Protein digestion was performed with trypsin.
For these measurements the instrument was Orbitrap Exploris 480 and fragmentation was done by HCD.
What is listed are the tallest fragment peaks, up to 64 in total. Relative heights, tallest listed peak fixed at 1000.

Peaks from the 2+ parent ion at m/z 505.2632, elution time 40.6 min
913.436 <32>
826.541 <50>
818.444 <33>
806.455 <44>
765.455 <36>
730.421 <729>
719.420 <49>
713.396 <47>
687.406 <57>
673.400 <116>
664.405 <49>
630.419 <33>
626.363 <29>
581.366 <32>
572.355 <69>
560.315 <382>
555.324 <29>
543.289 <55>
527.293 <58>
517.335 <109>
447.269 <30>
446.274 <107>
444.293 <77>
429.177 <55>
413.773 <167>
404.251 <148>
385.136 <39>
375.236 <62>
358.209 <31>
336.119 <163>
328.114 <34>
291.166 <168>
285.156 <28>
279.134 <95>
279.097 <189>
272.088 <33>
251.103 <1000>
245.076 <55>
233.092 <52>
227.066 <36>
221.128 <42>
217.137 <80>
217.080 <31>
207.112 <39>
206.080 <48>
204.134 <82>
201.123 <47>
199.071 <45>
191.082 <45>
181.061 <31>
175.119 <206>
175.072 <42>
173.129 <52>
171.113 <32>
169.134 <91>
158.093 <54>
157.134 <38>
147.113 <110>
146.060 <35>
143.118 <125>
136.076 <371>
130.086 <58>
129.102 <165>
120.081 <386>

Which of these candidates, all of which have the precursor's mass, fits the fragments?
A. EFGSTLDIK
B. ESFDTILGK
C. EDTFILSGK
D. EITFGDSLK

C, namely EDTFILSGK.

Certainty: 0.99
Ion assignments: 147.11: y1+; 204.13: y2+; 291.17: y3+; 404.25: y4+; 517.34: y5+; 664.41: y6+; 765.46: y7+; 245.08: b2+; 129.10: y1-H2O+; 130.09: y1-NH3+; 227.07: b2-H2O+; 328.11: b3-H2O+; 217.08: a2+; 120.08: immonium F
Looks chimeric with: DYGLNASLR, 2+, precursor 504.76. Ions: 175.12: y1+; 279.10: b2+; 336.12: b3+; 375.24: y3+; 446.27: y4+; 560.32: y5+; 673.40: y6+; 730.42: y7+